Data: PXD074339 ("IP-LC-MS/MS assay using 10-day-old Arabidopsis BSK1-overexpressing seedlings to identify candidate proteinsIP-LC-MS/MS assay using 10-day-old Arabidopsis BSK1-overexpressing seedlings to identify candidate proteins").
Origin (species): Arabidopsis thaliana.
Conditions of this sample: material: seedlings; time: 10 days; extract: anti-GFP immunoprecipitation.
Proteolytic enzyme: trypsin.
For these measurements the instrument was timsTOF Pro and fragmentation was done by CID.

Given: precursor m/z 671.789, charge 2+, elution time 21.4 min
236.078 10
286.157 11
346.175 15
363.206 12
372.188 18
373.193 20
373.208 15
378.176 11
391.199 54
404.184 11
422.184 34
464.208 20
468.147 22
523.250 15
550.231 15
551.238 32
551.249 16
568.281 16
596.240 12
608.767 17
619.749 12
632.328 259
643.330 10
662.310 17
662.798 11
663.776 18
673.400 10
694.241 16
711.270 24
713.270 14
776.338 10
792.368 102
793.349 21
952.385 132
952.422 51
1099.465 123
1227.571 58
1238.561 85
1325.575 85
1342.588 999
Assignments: {"y3 +C[+57.0215]SR": 422.184, "y5 +PI": 632.328, "y6 +C[+57.0215]": 792.368, "y7 +C[+57.0215]": 952.385, "y8 +F": 1099.465, "y8++": 550.231, "y9 +K": 1227.571, "b3 +DKF": 391.199, "b4 +C[+57.0215]": 551.238, "b5 +C[+57.0215]": 711.270, "b3-H2O": 373.193, "b5-NH3": 694.241, "a3": 363.206, "prec-H2O++": 662.798, "prec": 1342.588, "internal KFC[+57.0215]C[+57.0215]": 596.240}
Proposed sequence: DKFC[+57.0215]C[+57.0215]PIC[+57.0215]SR (prob. 0.99)
Theoretical neutral mass: 1341.5628 Da